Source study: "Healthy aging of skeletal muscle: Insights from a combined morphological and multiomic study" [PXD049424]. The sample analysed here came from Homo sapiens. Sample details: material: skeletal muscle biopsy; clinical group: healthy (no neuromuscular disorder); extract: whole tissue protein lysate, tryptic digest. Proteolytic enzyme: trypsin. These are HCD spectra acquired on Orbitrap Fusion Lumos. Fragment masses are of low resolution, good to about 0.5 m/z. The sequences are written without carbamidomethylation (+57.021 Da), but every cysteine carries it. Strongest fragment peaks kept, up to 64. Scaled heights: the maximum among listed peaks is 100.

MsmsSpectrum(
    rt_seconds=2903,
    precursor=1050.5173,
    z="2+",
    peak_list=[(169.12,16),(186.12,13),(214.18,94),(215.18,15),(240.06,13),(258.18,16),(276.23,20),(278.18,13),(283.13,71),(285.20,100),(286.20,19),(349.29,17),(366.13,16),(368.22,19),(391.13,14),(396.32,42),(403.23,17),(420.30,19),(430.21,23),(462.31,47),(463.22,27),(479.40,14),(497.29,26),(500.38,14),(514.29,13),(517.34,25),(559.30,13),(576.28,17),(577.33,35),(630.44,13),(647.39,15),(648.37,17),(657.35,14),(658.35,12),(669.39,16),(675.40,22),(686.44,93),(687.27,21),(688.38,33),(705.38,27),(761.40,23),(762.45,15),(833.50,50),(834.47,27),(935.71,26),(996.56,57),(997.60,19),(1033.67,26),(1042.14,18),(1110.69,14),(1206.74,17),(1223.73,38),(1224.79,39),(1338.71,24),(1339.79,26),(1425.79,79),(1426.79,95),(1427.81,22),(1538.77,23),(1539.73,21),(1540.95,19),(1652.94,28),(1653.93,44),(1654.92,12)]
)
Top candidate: VNAYNLSDNLYKQDWEK - 90%
Monoisotopic mass: 2098.9960 Da | Mass error: +11.5 ppm | Backbone bonds with an ion: 13 of 16 | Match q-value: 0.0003 | Observed mass: 2099.020 Da | Order taken from the database: V1-N2, N9-L10, E16-K17
Identified fragments: 276.23 y2 +EK, 462.31 y3 +W, 577.33 y4 +D, 705.38 y5 +Q, 833.50 y6 +K, 996.56 y7 +Y, 1223.73 y9 +NL, 1338.71 y10 +D, 1425.79 y11 +S, 1538.77 y12 +L, 1652.94 y13 +N, 214.18 b2 +VN, 285.20 b3 +A, 675.40 b6 +YNL, 762.45 b7 +S, 258.18 y2-H2O, 559.30 y4-H2O, 688.38 y5-NH3, 1206.74 y9-NH3, 430.21 b4-H2O, 657.35 b6-H2O, 186.12 a2, 420.30 a4, 647.39 a6, 834.47 y6 isotope, 997.60 y7 isotope, 1539.73 y12 isotope